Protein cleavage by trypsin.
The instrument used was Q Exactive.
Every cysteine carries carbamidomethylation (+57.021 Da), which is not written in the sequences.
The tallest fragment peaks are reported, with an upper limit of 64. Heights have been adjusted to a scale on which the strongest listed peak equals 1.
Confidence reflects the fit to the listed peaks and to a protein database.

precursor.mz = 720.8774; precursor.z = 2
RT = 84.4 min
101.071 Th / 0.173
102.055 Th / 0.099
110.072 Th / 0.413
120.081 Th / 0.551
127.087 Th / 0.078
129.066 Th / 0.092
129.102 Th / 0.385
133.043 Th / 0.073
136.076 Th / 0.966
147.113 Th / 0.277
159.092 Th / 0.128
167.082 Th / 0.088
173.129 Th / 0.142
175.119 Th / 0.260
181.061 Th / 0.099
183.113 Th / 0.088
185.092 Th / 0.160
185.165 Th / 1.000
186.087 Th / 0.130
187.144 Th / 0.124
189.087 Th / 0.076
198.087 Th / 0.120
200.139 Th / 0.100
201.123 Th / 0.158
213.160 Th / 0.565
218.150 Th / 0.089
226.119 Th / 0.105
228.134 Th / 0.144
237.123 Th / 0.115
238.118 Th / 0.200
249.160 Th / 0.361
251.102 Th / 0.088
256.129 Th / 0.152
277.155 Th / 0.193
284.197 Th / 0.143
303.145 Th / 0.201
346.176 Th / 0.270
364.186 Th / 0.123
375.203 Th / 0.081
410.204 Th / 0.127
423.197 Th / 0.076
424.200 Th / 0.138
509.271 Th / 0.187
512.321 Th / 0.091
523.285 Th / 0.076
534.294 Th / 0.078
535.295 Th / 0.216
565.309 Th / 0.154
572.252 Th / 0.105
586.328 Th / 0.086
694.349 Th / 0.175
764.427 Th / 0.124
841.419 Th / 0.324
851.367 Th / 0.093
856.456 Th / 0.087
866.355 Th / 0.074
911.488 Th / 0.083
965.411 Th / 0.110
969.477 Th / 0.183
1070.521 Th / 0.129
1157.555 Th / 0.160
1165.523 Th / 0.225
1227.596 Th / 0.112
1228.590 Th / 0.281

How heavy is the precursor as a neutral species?
1439.740 Da, found by subtracting 1.00728 from the m/z and multiplying the difference by 2.

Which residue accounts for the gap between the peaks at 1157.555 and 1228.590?
Gap 71.035: alanine (A), residue mass 71.037.

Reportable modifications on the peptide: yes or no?
Negative.

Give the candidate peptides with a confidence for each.
VLASTQFEATFAR, probability 99%

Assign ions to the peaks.
immonium Q at 101.071, immonium E at 102.055, immonium F at 120.081, y(1) at 175.119, a(2) at 185.165, b(2) at 213.160, b(3) at 284.197, y(5) at 565.309, y(6) at 694.349, y(7) at 841.419, y(8) at 969.477, y(9) at 1070.521, y(10) at 1157.555, y(11) at 1228.590